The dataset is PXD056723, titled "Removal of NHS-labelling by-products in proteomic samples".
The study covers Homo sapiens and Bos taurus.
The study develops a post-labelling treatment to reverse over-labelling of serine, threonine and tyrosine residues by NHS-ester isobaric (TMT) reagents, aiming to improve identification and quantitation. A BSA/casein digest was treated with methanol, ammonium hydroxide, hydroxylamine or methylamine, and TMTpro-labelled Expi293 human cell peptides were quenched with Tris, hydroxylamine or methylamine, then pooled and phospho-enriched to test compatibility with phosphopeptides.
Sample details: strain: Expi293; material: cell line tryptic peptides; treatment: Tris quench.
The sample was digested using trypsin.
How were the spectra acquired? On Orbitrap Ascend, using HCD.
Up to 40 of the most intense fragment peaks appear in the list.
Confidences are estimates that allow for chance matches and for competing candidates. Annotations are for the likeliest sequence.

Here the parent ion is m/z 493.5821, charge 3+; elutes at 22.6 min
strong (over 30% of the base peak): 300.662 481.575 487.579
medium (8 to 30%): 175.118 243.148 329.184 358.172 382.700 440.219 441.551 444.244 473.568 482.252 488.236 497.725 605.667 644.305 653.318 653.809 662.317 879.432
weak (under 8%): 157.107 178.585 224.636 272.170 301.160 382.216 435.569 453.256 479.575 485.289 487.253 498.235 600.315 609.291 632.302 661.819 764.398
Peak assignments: 175.118 [y1 +R]; 272.170 [y2 +P]; 329.184 [y3 +G]; 485.289 [y4 +R]; 243.148 [y4++]; 600.315 [y5 +D]; 300.662 [y5++]; 358.172 [y6++ +D]; 764.398 [b4]; 382.700 [b4++]; 879.432 [b5 +D]; 440.219 [b5++]; 497.725 [b6++ +D]; 157.107 [y1-H2O]; 644.305 [b9-NH3++]; 487.579 [prec-H2O+++]
Putative peptide: (+304.21)-RGMDDDRGPR (99%)
PTMs: a TMTpro tag on the N-terminus; Molecular formula: C52[13C]7H100N20[15N]2O20S; Calculated mass: 1477.7380 Da; Mass error: -9.2 ppm; Bonds covered: 6 of 9; Observed mass: 1477.724 Da; Order not shown by the fragments: R1-D4